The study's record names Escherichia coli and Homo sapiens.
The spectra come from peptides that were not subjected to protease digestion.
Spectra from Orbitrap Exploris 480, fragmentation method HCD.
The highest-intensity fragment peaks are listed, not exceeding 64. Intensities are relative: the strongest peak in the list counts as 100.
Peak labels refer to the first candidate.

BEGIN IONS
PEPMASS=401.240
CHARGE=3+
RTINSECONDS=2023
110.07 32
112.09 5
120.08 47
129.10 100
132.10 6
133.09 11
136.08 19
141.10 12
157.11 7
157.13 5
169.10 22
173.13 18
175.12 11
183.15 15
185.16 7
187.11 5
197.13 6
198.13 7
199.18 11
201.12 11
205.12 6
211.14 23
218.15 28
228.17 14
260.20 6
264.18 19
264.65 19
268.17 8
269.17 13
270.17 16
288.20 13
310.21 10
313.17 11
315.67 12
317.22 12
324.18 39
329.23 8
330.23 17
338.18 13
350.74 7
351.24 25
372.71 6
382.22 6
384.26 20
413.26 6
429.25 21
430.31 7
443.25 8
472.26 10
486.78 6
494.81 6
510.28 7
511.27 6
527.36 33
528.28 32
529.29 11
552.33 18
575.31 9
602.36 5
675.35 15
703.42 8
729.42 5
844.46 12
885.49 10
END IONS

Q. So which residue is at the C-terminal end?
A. The residue is alanine (A).

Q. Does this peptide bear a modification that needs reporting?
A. None.

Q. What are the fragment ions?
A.
y2 218.15
y3 317.22
y4 430.31
y5 527.36
y5 2+ 264.18
b3 413.26
b4 528.28
b4 2+ 264.65
b5 675.35
b5 2+ 338.18
b7 885.49
b7 2+ 443.25
y2-NH3 201.12
b3-H2O 2+ 198.13
b4-H2O 510.28
int PLV 310.21
imm(R-NH3) 112.09
imm(F) 120.08

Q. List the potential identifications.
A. RKQDFPLVKA
Confidence: 99%